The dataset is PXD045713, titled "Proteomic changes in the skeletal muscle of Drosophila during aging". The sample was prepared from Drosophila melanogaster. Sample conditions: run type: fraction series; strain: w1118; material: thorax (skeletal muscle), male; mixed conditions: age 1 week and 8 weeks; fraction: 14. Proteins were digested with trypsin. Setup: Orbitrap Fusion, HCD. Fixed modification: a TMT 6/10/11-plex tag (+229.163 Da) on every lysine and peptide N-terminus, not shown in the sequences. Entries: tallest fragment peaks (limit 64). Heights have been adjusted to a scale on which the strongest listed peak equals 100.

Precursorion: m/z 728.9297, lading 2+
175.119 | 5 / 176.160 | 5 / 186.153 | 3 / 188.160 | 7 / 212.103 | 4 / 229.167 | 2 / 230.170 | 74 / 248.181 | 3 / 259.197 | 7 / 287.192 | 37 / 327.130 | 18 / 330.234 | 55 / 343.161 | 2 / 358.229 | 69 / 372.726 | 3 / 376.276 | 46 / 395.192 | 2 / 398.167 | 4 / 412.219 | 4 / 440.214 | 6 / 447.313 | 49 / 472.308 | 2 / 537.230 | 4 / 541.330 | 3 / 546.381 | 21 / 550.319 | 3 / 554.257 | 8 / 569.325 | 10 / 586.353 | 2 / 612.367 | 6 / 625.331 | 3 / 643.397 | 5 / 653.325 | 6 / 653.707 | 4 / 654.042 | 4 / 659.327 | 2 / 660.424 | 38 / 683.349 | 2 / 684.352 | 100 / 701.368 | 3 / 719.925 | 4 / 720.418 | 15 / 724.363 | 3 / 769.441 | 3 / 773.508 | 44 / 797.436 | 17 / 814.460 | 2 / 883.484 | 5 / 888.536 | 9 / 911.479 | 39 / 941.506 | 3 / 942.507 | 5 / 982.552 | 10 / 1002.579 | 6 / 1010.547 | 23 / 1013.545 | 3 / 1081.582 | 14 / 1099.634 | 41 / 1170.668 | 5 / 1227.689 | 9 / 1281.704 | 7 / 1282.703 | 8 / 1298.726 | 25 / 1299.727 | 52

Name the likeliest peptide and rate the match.
  GAPNDINVAK | firm

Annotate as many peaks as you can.
212.103 [internal PN], 230.170 [intact tag], 259.197 [a1], 287.192 [b1], 327.130 [internal PND], 330.234 [a2], 343.161 [internal NDI], 358.229 [b2], 376.276 [y1], 398.167 [internal APND], 440.214 [internal PNDI], 447.313 [y2], 541.330 [a4], 546.381 [y3], 550.319 [y8^2], 554.257 [internal PNDIN], 569.325 [b4], 643.397 [y4-NH3], 653.325 [internal PNDINV], 660.424 [y4], 684.352 [b5], 719.925 [precursor-H2O^2], 720.418 [precursor-NH3^2], 769.441 [a6], 773.508 [y5], 797.436 [b6], 883.484 [a7], 888.536 [y6], 911.479 [b7], 982.552 [a8], 1002.579 [y7], 1010.547 [b8], 1081.582 [b9], 1099.634 [y8], 1170.668 [y9]

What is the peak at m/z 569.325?
Peak m/z 569.325 -> b4: the first 4 residues (GAPN), charge 1+.